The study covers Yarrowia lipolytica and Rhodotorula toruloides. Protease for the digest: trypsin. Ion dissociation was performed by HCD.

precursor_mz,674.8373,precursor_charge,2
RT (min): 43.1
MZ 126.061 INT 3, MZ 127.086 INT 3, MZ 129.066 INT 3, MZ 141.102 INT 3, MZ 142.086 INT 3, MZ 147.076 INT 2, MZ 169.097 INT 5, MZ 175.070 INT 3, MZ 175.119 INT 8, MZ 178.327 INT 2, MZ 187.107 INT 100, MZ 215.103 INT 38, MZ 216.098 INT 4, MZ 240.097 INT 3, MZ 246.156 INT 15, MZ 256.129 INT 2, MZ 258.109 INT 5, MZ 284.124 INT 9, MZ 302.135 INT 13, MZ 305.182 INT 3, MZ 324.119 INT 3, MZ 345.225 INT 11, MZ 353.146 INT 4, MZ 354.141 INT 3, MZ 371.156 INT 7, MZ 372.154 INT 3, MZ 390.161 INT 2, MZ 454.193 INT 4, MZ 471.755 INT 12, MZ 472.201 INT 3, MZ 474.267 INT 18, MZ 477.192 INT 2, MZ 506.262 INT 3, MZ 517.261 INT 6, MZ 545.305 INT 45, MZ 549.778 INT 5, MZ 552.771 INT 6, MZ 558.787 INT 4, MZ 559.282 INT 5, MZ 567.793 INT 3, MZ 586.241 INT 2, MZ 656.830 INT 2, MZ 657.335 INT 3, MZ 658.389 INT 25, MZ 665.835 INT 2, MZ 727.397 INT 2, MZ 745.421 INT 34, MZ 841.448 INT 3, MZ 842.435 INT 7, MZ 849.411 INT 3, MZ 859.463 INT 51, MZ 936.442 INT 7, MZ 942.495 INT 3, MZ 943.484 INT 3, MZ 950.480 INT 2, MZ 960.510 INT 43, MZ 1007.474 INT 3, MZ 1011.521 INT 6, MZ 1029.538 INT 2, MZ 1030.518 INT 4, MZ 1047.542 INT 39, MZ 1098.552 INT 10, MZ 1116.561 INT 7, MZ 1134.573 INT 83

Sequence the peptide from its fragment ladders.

The uncharged mass of the precursor at m/z 674.8373 (2+) is 1347.660 Da.

y series, C-terminal end first, starting from the mass of water plus a proton (19.018):
y1 175.119: +156.101 = R
y2 246.156: +71.037 = A
y3 345.225: +99.069 = V
y4 474.267: +129.042 = E
y5 545.305: +71.038 = A
y6 658.389: +113.084 = L/I
y7 745.421: +87.032 = S
y8 859.463: +114.042 = N
y9 960.510: +101.047 = T
y10 1047.542: +87.032 = S
y11 1134.573: +87.031 = S
Step from the last y ion to MH+: 214.09 = a mass that would fit D + V

The b series is read from the N-terminus and starts from a proton (1.007):
b2 215.103: +214.096 = a mass that would fit D + V
b3 302.135: +87.032 = S

Combined: <214.096>SSTNSLAEVAR. These steps give only the mass of each gap. Leu and Ile weigh the same, so both are written L.

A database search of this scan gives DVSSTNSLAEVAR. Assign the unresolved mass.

214.096: DV, 214.095 by calculation
Calculated mass 1347.663 Da; observed 1347.660 Da.

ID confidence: secure, 99%
Peaks accounted for: a2 at 187.107, y11 at 1134.573, y8 at 859.463, y5 at 545.305, y9 at 960.510, y10 at 1047.542, b2 at 215.103, y7 at 745.421, y6 at 658.389, y4 at 474.267, y2 at 246.156, b3 at 302.135, y9-H2O^2 at 471.755, y3 at 345.225, b3-H2O at 284.124, y1 at 175.119, b4-H2O at 371.156, y8-NH3 at 842.435, y11-H2O at 1116.561, y11-NH3^2 at 559.282, y11-H2O^2 at 558.787, y10-NH3 at 1030.518, TN internal at 216.098, b5-H2O at 472.201, y9-NH3 at 943.484, y8-H2O at 841.448, SS internal at 175.070, y11^2 at 567.793, y9-H2O at 942.495, y10-H2O at 1029.538, b6-H2O at 586.241, SSTN internal at 390.161, SS-CO internal at 147.076, prec-H2O^2 at 665.835